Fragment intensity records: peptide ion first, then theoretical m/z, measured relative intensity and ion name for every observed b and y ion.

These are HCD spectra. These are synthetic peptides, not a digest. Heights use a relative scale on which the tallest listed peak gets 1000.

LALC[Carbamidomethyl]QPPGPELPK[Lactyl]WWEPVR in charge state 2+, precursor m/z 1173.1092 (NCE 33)
(175.119 1000)(y1) (185.128 499)(b2) (298.213 210)(b3) (371.240 443)(y3) (500.283 266)(y4) (686.362 351)(y5) (872.441 358)(y6) (880.462 688)(y14++)
(1081.049 194)(y17++) (1169.610 558)(y8) (1759.917 250)(y14)

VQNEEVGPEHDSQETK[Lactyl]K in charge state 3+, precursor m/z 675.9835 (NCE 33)
(147.113 183)(y1) (228.134 573)(b2) (289.163 10)(y4++) (342.177 77)(b3) (347.229 238)(y2) (448.277 195)(y3) (454.222 50)(y7++) (471.220 29)(b4)
(522.751 163)(y8++) (577.319 76)(y4) (587.273 24)(y9++) (600.262 33)(b5) (635.799 308)(y10++) (664.310 1000)(y11++) (705.378 26)(y5) (713.844 462)(y12++)
(778.365 214)(y13++) (792.410 226)(y6) (842.887 162)(y14++) (899.908 574)(y15++) (907.437 392)(y7) (963.937 44)(y16++) (1044.496 227)(y8) (1173.538 56)(y9)
(1270.591 215)(y10) (1327.612 471)(y11) (1426.681 100)(y12) (1555.724 24)(y13)

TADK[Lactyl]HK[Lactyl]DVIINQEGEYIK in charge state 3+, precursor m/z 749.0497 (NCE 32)
(147.113 345)(y1) (173.092 377)(b2) (260.197 124)(y2) (288.119 46)(b3) (413.209 8)(b6++) (423.260 252)(y3) (433.716 42)(y7++) (470.722 525)(b7++)
(490.738 12)(y8++) (520.256 428)(b8++) (547.280 58)(y9++) (552.303 61)(y4) (576.798 178)(b9++) (603.822 15)(y10++) (609.324 486)(y5) (625.294 114)(b5)
(633.340 25)(b10++) (738.367 322)(y6) (754.391 41)(b12++) (818.912 19)(b13++) (825.410 139)(b6) (866.425 289)(y7) (879.457 39)(y14++) (940.437 394)(b7)
(980.468 757)(y8) (993.476 30)(b16++) (1037.029 60)(y16++) (1039.505 1000)(b8) (1093.552 497)(y9) (1152.589 588)(b9) (1206.636 92)(y10) (1265.674 67)(b10)
(1305.705 18)(y11) (1620.848 4)(y13)

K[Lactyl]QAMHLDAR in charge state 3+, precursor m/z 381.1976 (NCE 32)
(175.119 324)(y1) (181.095 88)(y3++) (237.637 18)(y4++) (246.156 1000)(y2) (266.133 25)(b4++) (306.167 456)(y5++) (329.182 137)(b2) (334.663 50)(b5++)
(361.183 399)(y3) (400.219 232)(b3) (407.205 352)(y7++) (471.235 55)(y8++) (474.267 426)(y4) (531.260 119)(b4) (611.326 176)(y5) (668.318 90)(b5)
(742.366 51)(y6)

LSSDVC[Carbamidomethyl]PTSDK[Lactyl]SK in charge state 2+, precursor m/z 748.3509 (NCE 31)
(147.113 45)(y1) (201.123 176)(b2) (234.145 38)(y2) (288.155 17)(b3) (403.182 266)(b4) (417.714 29)(y7++) (434.261 102)(y3) (502.251 106)(b5)
(549.288 62)(y4) (604.777 4)(y10++) (636.320 87)(y5) (737.368 91)(y6) (834.420 1000)(y7)

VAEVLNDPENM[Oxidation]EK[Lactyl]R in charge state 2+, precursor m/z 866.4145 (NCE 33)
(171.113 385)(b2) (175.119 152)(y1) (300.155 908)(b3) (375.235 114)(y2) (399.224 194)(b4) (496.229 104)(y7++) (504.278 49)(y3) (512.308 58)(b5)
(553.743 14)(y8++) (610.764 10)(y9++) (626.351 17)(b6) (651.313 34)(y4) (667.306 15)(y10++) (741.378 35)(b7) (765.356 109)(y5) (894.399 39)(y6)
(991.451 1000)(y7) (1106.478 196)(y8) (1220.521 362)(y9) (1333.605 253)(y10) (1432.674 47)(y11) (1561.716 14)(y12)

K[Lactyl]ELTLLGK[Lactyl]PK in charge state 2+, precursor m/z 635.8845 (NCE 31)
(147.113 543)(y1) (244.166 582)(y2) (330.166 1000)(b2) (443.250 487)(b3) (444.282 116)(y3) (501.303 441)(y4) (514.305 39)(b8++) (544.298 32)(b4)
(614.387 468)(y5) (657.382 15)(b5) (727.471 232)(y6) (828.519 419)(y7) (941.603 630)(y8) (1070.646 187)(y9)

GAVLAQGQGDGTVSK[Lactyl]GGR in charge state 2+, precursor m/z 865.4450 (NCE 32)
(129.066 18)(b2) (175.119 109)(y1) (228.134 1000)(b3) (232.140 46)(y2) (289.162 411)(y3) (341.218 302)(b4) (412.255 372)(b5) (489.278 108)(y4)
(540.314 59)(b6) (567.281 8)(y11++) (576.310 394)(y5) (595.792 31)(y12++) (597.336 31)(b7) (659.821 39)(y13++) (675.378 150)(y6) (695.339 86)(y14++)
(725.394 21)(b8) (751.882 22)(y15++) (776.426 53)(y7) (833.448 375)(y8) (897.442 9)(b10) (948.474 142)(y9) (1005.496 567)(y10) (1133.555 291)(y11)
(1154.580 14)(b13) (1190.576 886)(y12) (1241.612 3)(b14) (1318.635 378)(y13) (1389.672 467)(y14) (1502.756 59)(y15)

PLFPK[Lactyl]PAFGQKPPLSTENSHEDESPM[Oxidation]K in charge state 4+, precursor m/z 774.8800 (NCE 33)
(147.113 401)(y1) (211.144 1000)(b2) (358.213 384)(b3) (391.201 265)(y3) (412.239 79)(b7++) (605.268 271)(y16+++) (655.381 104)(b5) (814.713 117)(y22+++)
(858.873 189)(y15++) (907.399 529)(y16++) (913.769 87)(y24+++) (962.792 83)(y25+++) (1221.566 255)(y22++)

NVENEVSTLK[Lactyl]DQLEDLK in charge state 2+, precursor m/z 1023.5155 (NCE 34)
(147.113 380)(y1) (214.119 1000)(b2) (260.197 426)(y2) (343.161 626)(b3) (375.224 238)(y3) (457.204 180)(b4) (504.266 202)(y4) (586.247 501)(b5)
(617.350 263)(y5) (745.409 452)(y6) (860.436 389)(y7) (1060.552 644)(y8) (1173.636 460)(y9) (1274.684 527)(y10) (1361.716 962)(y11) (1460.784 424)(y12)